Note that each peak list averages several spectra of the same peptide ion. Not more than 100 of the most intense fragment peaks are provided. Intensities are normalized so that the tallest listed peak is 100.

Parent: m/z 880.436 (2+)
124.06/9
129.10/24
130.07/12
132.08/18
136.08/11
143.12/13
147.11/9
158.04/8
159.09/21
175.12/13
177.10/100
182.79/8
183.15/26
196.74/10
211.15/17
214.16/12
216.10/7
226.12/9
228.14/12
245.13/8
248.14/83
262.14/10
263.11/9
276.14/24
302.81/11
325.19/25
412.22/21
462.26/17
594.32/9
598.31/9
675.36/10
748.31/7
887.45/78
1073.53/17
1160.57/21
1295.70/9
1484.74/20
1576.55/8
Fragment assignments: 147.11 [y1], 262.14 [y2], 462.26 [y4], 887.45 [y8], 1073.53 [y9], 1160.57 [y10], 1484.74 [y13], 276.14 [b2], 129.10 [y1-H2O], 177.10 [a1], 248.14 [a2], 183.15 [int PL-CO], 211.15 [int PL], 228.14 [int LN], 325.19 [int PLN], 412.22 [int PLNS], 598.31 [int PLNSW], 159.09 [immonium W]
Assignment: [Carbamidomethyl]-FAPLNSWPDNVSLDK
ID confidence: 99%
Elemental formula: C80H118N20O25 | Monoisotopic mass: 1758.8577 Da | Bond coverage: 7 of 14 | From protein: Catalase-peroxidase (katG, P13029) | Residues: 127-141 | Taxon: Escherichia coli | Stretches of unproven order: F1-A2, P3-N5, P8-V11, S12-L13

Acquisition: Sample origin: Escherichia coli. For these spectra the fragmentation method was HCD.